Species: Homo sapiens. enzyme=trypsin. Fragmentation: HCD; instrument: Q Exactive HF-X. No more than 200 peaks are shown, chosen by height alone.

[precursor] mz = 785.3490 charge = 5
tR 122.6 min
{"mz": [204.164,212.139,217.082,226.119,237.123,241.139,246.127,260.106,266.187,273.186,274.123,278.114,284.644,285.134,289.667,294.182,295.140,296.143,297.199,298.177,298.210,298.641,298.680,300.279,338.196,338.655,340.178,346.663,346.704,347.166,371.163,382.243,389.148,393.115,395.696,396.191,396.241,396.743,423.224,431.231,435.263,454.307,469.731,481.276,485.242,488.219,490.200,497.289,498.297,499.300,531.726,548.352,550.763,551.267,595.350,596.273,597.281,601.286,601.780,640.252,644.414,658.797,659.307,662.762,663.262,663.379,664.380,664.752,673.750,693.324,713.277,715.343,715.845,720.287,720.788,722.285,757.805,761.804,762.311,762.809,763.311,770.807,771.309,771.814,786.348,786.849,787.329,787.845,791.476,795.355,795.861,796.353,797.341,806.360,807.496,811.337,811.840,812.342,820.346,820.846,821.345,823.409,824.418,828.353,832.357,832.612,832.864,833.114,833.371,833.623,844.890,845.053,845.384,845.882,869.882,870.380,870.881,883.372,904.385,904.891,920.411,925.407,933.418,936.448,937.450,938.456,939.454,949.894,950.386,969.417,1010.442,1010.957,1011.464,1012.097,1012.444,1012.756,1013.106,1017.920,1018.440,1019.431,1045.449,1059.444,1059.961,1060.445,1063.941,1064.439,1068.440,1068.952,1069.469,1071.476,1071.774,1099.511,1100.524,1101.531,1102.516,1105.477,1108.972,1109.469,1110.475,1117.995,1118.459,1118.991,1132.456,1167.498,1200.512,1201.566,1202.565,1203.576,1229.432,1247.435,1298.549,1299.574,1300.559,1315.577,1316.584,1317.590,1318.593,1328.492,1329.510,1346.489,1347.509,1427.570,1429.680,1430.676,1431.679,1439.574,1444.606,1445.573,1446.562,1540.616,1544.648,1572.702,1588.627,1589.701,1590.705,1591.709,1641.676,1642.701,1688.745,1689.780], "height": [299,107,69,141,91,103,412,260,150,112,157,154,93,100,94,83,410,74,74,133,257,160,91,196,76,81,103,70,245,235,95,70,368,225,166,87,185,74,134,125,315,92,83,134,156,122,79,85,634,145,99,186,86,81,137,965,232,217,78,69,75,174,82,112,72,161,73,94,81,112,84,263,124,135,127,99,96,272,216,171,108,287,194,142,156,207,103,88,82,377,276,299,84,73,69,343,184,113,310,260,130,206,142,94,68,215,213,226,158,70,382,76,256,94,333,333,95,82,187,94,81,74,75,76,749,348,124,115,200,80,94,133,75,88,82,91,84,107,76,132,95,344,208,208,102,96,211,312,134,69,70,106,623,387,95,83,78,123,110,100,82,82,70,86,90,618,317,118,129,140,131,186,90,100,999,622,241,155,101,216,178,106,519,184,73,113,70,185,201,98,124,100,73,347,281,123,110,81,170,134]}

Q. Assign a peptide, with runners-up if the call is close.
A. {"AK(+4)S(ph)PQPPVEEEDEHFDDTVVC(cam)LDTYNC(cam)DLHFK(+4)": "99%"}

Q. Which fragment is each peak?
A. 298.210 [y2], 435.263 [y3], 548.352 [y4], 663.379 [y5], 823.409 [y6], 937.450 [y7], 1100.524 [y8], 550.763 [y8²⁺], 1201.566 [y9], 601.286 [y9²⁺], 1316.584 [y10], 658.797 [y10²⁺], 1429.680 [y11], 715.343 [y11²⁺], 1589.701 [y12], 795.355 [y12²⁺], 1688.745 [y13], 844.890 [y13²⁺], 1059.961 [y17²⁺], 1012.097 [y24³⁺], 204.164 [b2], 371.163 [b3], 596.273 [b5], 298.641 [b5²⁺], 693.324 [b6], 347.166 [b6²⁺], 395.696 [b7²⁺], 1017.920 [b17²⁺], 1068.440 [b18²⁺], 1117.995 [b19²⁺], 1167.498 [b20²⁺], 920.411 [y7-NH3], 1299.574 [y10-NH3], 1572.702 [y12-NH3], 936.448 [y15-NH3²⁺], 1315.577 [y21-NH3²⁺], 1444.606 [y23-NH3²⁺], 273.186 [b3-H3PO4], 498.297 [b5-H3PO4], 595.350 [b6-H3PO4], 298.177 [b6-H3PO4²⁺], 338.655 [b6-NH3²⁺], 346.704 [b7-H3PO4²⁺], 791.476 [b8-H3PO4], 396.241 [b8-H3PO4²⁺], 820.346 [b14-H2O²⁺], 1059.444 [b18-H2O²⁺], 1108.972 [b19-H2O²⁺], 1109.469 [b19-NH3²⁺], 217.082 [int. DT], 226.119 [int. PQ], 246.127 [int. C(cam)L-CO], 260.106 [int. VC(cam)], 274.123 [int. C(cam)L], 278.114 [int. YN], 285.134 [int. HF], 294.182 [int. PPV], 389.148 [int. C(cam)LD], 393.115 [int. S(ph)PQ], 423.224 [int. PPVE], 488.219 [int. VC(cam)LD], 490.200 [int. C(cam)LDT], 298.680 [b6-H3PO4²⁺ M+1], 396.743 [b8-H3PO4²⁺ M+1], 499.300 [b5-H3PO4 M+1], 551.267 [y8²⁺ M+1], 597.281 [b5 M+1], 664.380 [y5 M+1], 715.845 [y11²⁺ M+1], 795.861 [y12²⁺ M+1], 820.846 [b14-H2O²⁺ M+1], 821.345 [b14-H2O²⁺ M+2], 824.418 [y6 M+1], 938.456 [y7 M+1], 939.454 [y7 M+2], 1101.531 [y8 M+1], 1202.565 [y9 M+1], 1203.576 [y9 M+2], 1317.590 [y10 M+1], 1318.593 [y10 M+2], 1430.676 [y11 M+1], 1431.679 [y11 M+2], 1590.705 [y12 M+1], 1591.709 [y12 M+2]